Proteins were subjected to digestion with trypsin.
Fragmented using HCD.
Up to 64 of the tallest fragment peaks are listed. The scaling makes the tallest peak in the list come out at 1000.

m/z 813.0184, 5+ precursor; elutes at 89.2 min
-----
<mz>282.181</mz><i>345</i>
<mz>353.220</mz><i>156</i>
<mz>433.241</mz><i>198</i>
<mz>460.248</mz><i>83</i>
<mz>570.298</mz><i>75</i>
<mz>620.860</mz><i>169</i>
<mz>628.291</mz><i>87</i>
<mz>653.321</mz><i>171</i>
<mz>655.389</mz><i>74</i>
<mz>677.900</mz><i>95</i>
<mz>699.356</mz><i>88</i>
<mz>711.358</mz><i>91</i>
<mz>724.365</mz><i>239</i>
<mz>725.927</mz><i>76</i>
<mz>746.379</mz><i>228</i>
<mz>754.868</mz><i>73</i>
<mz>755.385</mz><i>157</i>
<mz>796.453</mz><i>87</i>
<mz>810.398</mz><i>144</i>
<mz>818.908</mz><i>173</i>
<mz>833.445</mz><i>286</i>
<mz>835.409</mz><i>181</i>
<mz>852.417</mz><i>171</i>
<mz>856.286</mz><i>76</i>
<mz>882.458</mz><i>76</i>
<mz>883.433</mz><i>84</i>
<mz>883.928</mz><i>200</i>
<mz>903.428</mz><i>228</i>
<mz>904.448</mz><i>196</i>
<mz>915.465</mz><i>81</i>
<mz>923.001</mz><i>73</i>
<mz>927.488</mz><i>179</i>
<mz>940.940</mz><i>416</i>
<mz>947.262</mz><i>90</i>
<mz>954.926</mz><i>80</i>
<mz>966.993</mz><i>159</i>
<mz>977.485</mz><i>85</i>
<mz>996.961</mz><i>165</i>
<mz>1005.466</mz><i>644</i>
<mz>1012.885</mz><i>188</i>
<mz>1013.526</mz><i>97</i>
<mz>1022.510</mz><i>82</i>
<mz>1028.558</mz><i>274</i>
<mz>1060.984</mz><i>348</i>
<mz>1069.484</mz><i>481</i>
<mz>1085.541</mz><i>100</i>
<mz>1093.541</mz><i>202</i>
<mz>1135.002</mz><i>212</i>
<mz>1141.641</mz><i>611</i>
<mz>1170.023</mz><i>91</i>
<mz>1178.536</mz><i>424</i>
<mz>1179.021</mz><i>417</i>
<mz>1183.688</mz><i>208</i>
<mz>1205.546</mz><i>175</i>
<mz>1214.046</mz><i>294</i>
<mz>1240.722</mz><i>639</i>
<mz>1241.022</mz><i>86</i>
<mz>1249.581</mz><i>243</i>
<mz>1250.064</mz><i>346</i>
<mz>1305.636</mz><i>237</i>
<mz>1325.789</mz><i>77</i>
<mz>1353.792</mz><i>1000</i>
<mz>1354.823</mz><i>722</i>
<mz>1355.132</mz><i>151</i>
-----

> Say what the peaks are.
- internal-PLA, 282.181
- internal-PLAA, 353.220
- y4, 433.241
- b12++, 620.860
- y12++, 711.358
- y6, 724.365
- b14++, 725.927
- y13++, 754.868
- y14-NH3++, 810.398
- y14++, 818.908
- y7-NH3, 835.409
- y7, 852.417
- y15++, 883.433
- y24+++, 903.428
- y16++, 940.940
- y17-NH3++, 996.961
- y17++, 1005.466
- y18-NH3++, 1060.984
- y18++, 1069.484
- y19++, 1135.002
- y20-NH3++, 1170.023
- y20++, 1178.536
- b11, 1183.688
- y21-NH3++, 1205.546
- y21++, 1214.046
- b12, 1240.722
- y22++, 1249.581
- b36+++, 1305.636
- b13, 1353.792

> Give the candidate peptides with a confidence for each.
VLLTMIARVADGLPLAASMQEDEQSGRDLQQYQSQAK
Est. probability: 99%

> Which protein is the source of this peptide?
Vesicle-trafficking protein SEC22b (SEC22B, O75396), residues 2 to 38.